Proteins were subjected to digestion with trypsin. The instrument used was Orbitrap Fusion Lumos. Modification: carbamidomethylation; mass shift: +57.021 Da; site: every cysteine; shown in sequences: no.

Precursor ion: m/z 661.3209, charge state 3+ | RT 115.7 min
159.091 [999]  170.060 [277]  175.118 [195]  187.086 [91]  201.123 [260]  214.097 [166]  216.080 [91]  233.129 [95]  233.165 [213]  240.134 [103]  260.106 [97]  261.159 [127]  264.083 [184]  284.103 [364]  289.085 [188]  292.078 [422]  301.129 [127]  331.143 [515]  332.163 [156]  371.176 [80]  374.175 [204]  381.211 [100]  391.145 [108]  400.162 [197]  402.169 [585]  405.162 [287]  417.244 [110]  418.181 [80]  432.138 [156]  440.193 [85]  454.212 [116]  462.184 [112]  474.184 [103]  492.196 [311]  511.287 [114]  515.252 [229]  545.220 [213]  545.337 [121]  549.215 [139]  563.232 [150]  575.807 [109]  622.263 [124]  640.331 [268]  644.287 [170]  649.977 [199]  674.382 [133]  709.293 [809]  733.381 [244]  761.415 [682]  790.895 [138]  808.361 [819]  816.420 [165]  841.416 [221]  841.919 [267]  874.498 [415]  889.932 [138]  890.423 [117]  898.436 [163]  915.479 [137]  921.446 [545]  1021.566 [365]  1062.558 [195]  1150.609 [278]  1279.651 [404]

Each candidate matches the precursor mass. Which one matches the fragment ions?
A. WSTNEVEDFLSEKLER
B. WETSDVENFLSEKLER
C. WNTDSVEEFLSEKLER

WNTDSVEEFLSEKLER, option C. b and y ions that find a matching peak: 10 for A, 10 for B and 18 for C.

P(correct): 99%
Ions assigned:
159.091	W immonium
175.118	y1
201.123	LS internal
233.165	FL-CO internal
261.159	FL internal
284.103	b2-NH3
301.129	b2
381.211	y6 2+
417.244	y3
511.287	y8 2+
545.337	y4
575.807	y9 2+
640.331	y10 2+
674.382	y5
733.381	y12 2+
761.415	y6
790.895	y13 2+
841.416	y14 2+
841.919	y14 2+ M+1
874.498	y7
889.932	y15-NH3 2+
898.436	y15 2+
1021.566	y8
1150.609	y9
1279.651	y10